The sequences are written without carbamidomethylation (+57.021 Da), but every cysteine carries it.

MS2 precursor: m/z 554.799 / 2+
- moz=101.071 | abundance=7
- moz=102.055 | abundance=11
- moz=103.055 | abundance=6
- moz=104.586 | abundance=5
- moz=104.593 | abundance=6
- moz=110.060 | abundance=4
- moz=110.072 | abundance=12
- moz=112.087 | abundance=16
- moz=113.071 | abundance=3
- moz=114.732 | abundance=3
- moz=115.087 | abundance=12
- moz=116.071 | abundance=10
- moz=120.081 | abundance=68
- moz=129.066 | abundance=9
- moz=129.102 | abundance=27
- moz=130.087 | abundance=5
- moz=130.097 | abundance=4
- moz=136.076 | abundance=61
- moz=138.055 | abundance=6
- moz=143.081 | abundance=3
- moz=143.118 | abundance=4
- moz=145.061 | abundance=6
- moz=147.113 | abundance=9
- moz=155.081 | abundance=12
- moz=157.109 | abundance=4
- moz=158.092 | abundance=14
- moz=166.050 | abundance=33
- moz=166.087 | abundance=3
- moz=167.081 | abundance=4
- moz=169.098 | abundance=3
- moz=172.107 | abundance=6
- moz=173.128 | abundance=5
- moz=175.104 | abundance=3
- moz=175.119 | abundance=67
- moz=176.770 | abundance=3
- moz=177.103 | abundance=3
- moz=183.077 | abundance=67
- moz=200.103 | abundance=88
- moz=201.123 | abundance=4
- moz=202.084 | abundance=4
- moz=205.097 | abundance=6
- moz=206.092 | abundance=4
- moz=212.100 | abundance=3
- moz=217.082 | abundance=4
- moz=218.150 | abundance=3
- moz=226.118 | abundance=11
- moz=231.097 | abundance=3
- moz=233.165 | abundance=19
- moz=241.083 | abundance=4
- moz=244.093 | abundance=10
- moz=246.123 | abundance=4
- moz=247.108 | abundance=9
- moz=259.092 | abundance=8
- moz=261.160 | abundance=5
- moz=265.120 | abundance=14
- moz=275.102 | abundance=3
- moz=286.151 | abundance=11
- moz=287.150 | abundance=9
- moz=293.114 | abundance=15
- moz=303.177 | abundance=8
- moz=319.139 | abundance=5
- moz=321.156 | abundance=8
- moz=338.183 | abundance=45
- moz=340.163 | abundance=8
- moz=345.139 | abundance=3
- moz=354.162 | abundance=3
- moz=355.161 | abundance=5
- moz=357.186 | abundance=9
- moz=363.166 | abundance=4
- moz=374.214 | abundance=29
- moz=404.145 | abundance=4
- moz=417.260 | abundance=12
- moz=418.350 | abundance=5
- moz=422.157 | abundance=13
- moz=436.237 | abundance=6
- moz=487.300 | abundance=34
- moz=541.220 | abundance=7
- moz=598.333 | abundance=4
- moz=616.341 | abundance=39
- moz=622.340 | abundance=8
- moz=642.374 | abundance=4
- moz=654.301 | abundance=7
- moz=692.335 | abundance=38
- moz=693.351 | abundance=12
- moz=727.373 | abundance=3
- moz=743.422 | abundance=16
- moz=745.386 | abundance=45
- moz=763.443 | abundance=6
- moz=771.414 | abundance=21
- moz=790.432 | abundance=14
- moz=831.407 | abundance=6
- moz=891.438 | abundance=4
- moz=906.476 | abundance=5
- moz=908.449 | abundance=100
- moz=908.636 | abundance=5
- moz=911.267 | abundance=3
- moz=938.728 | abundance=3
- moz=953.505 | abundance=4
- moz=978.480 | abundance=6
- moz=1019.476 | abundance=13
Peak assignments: 101.071 (Q immonium) | 102.055 (E immonium) | 112.087 (R-NH3 immonium) | 120.081 (F immonium) | 136.076 (Y immonium) | 157.109 (y_1-H2O) | 158.092 (y_1-NH3) | 175.119 (y_1) | 233.165 (a_2) | 261.160 (b_2) | 321.156 (y_2-NH3) | 338.183 (y_2) | 355.161 (int. PQE) | 417.260 (b_3) | 642.374 (b_5) | 692.335 (y_5) | 743.422 (a_6) | 771.414 (b_6) | 831.407 (y_6-NH3) | 978.480 (y_7-NH3)
Proposed peptide: LFRPQEYR 0.99
Mods: none
Monoisotopic mass: 1107.5825 Da
Share of listed intensity explained: 32%
Cleavages seen: 5 of 7
Taxon: Bordetella bronchiseptica
Order taken from the database: L1-F2, P4-Q5

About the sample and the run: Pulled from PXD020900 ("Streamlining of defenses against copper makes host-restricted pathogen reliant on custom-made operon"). The sample analysed here came from Bordetella bronchiseptica. Sample details: material: cells; medium: Stainer-Scholte medium. Digestion protease: trypsin. Mass spectrometer: Q Exactive.